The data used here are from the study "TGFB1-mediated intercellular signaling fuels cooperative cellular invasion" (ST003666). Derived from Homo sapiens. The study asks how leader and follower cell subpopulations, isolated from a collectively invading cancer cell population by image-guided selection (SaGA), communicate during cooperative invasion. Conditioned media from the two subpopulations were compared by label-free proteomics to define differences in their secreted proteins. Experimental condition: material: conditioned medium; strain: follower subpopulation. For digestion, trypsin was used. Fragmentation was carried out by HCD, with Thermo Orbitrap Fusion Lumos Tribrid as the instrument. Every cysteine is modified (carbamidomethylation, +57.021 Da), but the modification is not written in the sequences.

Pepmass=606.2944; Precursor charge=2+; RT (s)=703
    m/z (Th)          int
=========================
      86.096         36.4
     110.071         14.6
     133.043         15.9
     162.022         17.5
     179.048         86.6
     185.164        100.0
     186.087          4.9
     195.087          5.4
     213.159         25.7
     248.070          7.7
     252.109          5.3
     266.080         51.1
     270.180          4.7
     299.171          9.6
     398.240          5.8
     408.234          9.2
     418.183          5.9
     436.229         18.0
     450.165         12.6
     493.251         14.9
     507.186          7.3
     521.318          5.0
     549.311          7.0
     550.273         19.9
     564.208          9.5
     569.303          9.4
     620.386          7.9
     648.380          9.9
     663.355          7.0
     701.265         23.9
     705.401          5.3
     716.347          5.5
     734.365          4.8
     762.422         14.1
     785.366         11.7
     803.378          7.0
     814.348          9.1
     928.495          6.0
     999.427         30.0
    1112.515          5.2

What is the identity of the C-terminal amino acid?
It is cysteine (C).

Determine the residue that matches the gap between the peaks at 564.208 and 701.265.
gap=137.057; residue=histidine (H); residue mass=137.059

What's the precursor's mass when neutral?
1210.574 Da, calculated as (m/z − 1.00728) × 2.

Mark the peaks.
mz,ion
179.048,y1 +C
266.080,y2 +S
450.165,y4 +PS
507.186,y5 +G
564.208,y6 +G
701.265,y7 +H
814.348,y8 +L
999.427,y10 +GQ
1112.515,y11 +L
213.159,b2 +VL
270.180,b3 +G
398.240,b4 +Q
648.380,b6 +LH
705.401,b7 +G
762.422,b8 +G
248.070,y2-H2O
928.495,b10-H2O
185.164,a2
620.386,a6
186.087,internal-GQ
195.087,internal-HG
252.109,internal-HGG
299.171,internal-LGQ
436.229,internal-GQLH
86.096,imm. L/I
110.071,imm. H
133.043,imm. C(cam)

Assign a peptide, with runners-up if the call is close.
VLGQLHGGPSSC, confident

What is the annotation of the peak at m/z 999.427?
At m/z 999.427: y10, corresponding to the last 10 residues (GQLHGGPSSC), charge 1+.

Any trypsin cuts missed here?
No site was missed.

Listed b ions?
b2, b3, b4, b6, b7 and b8.